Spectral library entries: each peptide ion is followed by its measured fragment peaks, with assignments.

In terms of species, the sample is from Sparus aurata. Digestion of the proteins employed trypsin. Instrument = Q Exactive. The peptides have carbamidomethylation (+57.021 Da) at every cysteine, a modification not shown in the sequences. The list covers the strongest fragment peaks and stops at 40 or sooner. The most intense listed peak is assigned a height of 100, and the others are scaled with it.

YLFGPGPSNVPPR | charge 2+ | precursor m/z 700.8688
110.558 : 10
113.791 : 11
120.081 : 27 = immonium F
131.097 : 10
136.075 : 77 = immonium Y
144.403 : 14
175.119 : 22 = y1
178.863 : 10
199.180 : 19
227.175 : 12
249.159 : 100 = a2
272.171 : 16 = y2
277.154 : 50 = b2
291.949 : 10
304.533 : 11
310.108 : 10
348.239 : 10
351.212 : 10 = y3-H2O
369.224 : 61 = y3
383.714 : 12 = y7++
442.254 : 14
460.750 : 21 = y9++
468.291 : 15 = y4
557.316 : 11
582.336 : 13 = y5
592.267 : 13
729.508 : 10
735.809 : 12
766.417 : 42 = y7
823.436 : 33 = y8
901.518 : 10
909.413 : 12
920.490 : 56 = y9
941.719 : 11
977.513 : 68 = y10
1124.577 : 22 = y11
1125.577 : 23 = y11 13C
1259.860 : 11
1271.522 : 10
1331.099 : 11
Certainty: firm, 99%

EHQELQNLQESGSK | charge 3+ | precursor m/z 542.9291
129.066 : 14
129.102 : 26 = y1-H2O
130.086 : 14 = y1-NH3
136.076 : 69
147.113 : 18 = y1
175.119 : 38
230.629 : 22
249.098 : 19 = b2-H2O
267.108 : 21 = b2
269.124 : 14
272.135 : 18
286.151 : 13
291.166 : 12 = y3
294.144 : 12
377.156 : 14 = b3-H2O
378.197 : 38 = y4
395.166 : 18 = b3
457.214 : 11
460.250 : 100
489.229 : 18 = y5-H2O
506.198 : 33 = b4-H2O
507.239 : 38 = y5
511.316 : 45
517.272 : 18
524.209 : 51 = b4
540.251 : 14
558.262 : 22
561.298 : 74
585.334 : 35
617.288 : 15 = y6-H2O
618.271 : 42 = y6-NH3
635.298 : 39 = y6
637.292 : 32 = b5
660.366 : 30
748.384 : 19 = y7
765.350 : 19 = b6
839.399 : 53
862.430 : 21 = y8
879.395 : 16 = b7
968.441 : 60
Certainty: firm, 99%